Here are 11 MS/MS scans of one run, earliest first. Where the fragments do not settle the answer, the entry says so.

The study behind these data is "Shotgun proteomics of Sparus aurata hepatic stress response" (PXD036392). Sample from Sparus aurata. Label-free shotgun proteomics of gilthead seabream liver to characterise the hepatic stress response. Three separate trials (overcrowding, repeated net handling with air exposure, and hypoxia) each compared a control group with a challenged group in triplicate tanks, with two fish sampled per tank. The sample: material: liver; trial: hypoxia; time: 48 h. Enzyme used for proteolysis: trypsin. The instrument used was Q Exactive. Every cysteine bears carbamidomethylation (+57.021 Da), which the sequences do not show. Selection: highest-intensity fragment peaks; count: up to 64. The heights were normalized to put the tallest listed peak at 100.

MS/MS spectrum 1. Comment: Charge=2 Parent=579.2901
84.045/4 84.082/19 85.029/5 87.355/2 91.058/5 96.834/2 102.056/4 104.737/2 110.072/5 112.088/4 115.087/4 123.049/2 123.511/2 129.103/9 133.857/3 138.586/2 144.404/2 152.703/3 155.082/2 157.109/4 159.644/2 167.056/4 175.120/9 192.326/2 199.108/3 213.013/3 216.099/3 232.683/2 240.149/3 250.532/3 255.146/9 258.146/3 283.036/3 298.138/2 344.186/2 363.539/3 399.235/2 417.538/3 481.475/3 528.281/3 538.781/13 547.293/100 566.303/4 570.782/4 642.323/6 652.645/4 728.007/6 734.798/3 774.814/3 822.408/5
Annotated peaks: 84.05 (E-H2O immonium); 102.06 (E immonium); 112.09 (R-NH3 immonium); 157.11 (y1-H2O); 175.12 (y1); 255.15 (y2-NH3); 399.24 (b3); 528.28 (b4); 547.29 (prec-CH4SO++); 566.30 (y5-CH4SO); 570.78 (prec-NH3++); 642.32 (b5); 822.41 (b7-CH4SO)
ID: RLEENPM[Oxidation]PR - 0.90

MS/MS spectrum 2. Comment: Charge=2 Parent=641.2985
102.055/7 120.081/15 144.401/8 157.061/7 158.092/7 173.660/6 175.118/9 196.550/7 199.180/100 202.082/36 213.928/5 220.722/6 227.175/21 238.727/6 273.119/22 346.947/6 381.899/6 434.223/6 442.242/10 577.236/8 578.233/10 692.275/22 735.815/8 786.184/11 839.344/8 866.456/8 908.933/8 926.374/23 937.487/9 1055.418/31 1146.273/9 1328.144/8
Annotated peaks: 102.06 (E immonium); 120.08 (F immonium); 158.09 (y1-NH3); 175.12 (y1); 199.18 (a2); 227.18 (b2); 578.23 (y4); 692.28 (y5); 839.34 (y6); 926.37 (y7); 1055.42 (y8)
ID: LIESFNCNER - 0.99

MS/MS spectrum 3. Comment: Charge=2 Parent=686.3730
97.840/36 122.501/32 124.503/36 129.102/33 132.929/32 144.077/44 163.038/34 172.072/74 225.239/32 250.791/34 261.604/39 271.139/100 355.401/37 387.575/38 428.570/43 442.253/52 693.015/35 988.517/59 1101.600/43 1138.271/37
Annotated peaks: 129.10 (y1-H2O); 144.08 (a2); 172.07 (b2); 271.14 (b3); 988.52 (y8); 1101.60 (y9)
ID: NGVISWLRPDSK - 0.90

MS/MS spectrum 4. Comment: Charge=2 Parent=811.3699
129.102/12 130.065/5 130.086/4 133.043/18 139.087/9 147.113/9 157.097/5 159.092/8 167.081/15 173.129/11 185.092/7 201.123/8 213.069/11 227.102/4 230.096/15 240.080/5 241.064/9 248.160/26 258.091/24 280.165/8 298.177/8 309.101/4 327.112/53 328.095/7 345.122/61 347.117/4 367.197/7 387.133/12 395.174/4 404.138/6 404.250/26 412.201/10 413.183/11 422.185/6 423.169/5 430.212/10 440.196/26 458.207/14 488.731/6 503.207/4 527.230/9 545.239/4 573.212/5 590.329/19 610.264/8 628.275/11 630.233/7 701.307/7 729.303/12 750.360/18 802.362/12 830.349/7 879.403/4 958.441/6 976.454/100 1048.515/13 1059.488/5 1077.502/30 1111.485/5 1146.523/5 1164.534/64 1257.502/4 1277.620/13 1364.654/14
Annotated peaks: 129.10 (y1-H2O); 130.09 (y1-NH3); 133.04 (a1); 147.11 (y1); 157.10 (internal-GV); 159.09 (W immonium); 167.08 (internal-PS-H2O); 173.13 (internal-SL-CO); 185.09 (internal-PS); 201.12 (internal-SL); 227.10 (internal-PE); 230.10 (a2); 240.08 (b2-H2O); 248.16 (y2); 258.09 (b2); 280.17 (internal-PSL-H2O); 298.18 (internal-PSL); 327.11 (b3-H2O); 345.12 (b3); 347.12 (internal-CW); 387.13 (internal-PEC); 404.14 (internal-CWG); 404.25 (y4); 430.21 (a4); 440.20 (b4-H2O); 458.21 (b4); 488.73 (y8++); 503.21 (internal-CWGV); 527.23 (b5-H2O); 545.24 (b5); 573.21 (internal-PECW); 590.33 (y5); 628.28 (b6-H2O); 630.23 (internal-PECWG); 729.30 (internal-PECWGV); 750.36 (y6); 802.36 (prec-H2O++); 879.40 (y7); 958.44 (y8-H2O); 976.45 (y8); 1059.49 (y9-H2O); 1077.50 (y9); 1146.52 (y10-H2O); 1164.53 (y10); 1257.50 (b11-H2O); 1277.62 (y11); 1364.65 (y12)
ID: CPSLSTPECWGVTK - 0.99

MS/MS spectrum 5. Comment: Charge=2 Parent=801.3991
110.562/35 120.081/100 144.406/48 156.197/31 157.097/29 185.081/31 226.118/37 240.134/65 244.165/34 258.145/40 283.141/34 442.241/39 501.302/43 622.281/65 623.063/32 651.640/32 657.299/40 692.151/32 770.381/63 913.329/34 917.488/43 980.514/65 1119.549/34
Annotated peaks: 120.08 (F immonium); 283.14 (internal-PQG); 622.28 (y6); 657.30 (b5); 770.38 (b6); 980.51 (b8)
ID: YLHENIPIPQGSFS - 0.60

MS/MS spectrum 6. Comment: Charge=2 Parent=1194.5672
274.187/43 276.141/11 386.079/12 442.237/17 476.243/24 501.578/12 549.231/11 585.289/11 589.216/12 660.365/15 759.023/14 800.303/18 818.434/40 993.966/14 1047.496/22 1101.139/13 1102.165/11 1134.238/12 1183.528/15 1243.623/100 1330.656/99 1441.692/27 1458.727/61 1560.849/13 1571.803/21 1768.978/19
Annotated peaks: 274.19 (y2); 476.24 (y4); 660.37 (y6); 800.30 (b8-NH3); 818.43 (y8); 1047.50 (y10); 1243.62 (y12); 1330.66 (y13); 1441.69 (y14-NH3); 1571.80 (y15)
ID: DLSSDGNQLQSPVNDSAALSDVR - 0.90

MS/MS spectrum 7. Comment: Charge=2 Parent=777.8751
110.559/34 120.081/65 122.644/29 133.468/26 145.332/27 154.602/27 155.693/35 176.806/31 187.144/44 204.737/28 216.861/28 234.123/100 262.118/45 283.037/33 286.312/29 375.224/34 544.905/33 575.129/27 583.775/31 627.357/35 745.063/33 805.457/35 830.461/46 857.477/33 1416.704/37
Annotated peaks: 120.08 (F immonium); 234.12 (a2); 262.12 (b2); 375.22 (y3); 830.46 (y7)
ID: NFGENYVNELVEK - 0.90

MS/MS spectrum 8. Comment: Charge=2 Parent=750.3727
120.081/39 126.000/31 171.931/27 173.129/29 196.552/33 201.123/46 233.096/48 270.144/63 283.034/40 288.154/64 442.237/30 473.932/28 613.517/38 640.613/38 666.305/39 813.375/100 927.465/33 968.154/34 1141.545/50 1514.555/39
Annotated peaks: 120.08 (F immonium); 173.13 (internal-SL-CO); 201.12 (internal-SL); 270.14 (b3-H2O); 288.15 (b3); 666.31 (y6); 813.38 (y7); 1141.55 (y10)
ID: SSLANTIFGEDAFK - 0.90

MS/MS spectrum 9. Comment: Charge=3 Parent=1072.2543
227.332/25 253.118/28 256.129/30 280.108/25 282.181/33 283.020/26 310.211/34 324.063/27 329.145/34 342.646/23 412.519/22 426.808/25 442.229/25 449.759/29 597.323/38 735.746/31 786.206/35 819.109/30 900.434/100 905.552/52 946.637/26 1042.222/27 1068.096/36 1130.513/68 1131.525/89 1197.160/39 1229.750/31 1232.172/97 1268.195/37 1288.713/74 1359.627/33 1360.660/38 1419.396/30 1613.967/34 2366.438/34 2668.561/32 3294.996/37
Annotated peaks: 253.12 (y2); 282.18 (b3-H2O); 329.15 (internal-QEA); 442.23 (internal-QEAI); 905.55 (b9); 1068.10 (b21++); 1232.17 (b24++); 1288.71 (b25++); 1613.97 (b17)
ID: LVSRPALPAPAVGIGTLHQQQQEAILTATFS - 0.60

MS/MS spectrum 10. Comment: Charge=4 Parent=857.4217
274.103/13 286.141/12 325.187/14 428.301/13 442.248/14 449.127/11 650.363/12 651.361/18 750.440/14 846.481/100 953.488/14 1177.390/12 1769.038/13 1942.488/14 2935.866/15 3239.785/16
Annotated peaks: 274.10 (b3); 286.14 (internal-GDL); 325.19 (internal-PVQ); 650.36 (y5); 846.48 (y7); 953.49 (b10-H2O)
ID: TGDLLVDLGSDQTSLHNPYNGGYYPVQLSFR - 0.60

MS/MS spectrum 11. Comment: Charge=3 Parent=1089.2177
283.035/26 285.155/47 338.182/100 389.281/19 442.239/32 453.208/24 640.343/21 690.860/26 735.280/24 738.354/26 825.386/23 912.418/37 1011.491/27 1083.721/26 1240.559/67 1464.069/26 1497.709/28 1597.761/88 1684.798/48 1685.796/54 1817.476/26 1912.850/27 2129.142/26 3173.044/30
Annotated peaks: 285.16 (b3); 338.18 (y2); 453.21 (y3); 640.34 (b6); 738.35 (y5); 825.39 (y6); 912.42 (y7); 1011.49 (y8); 1240.56 (y11); 1597.76 (y14); 1684.80 (y15); 1685.80 (y15 isotope)
ID: NVALNQLTVEDLSAISPLFGGDVSSVWDYR - 0.90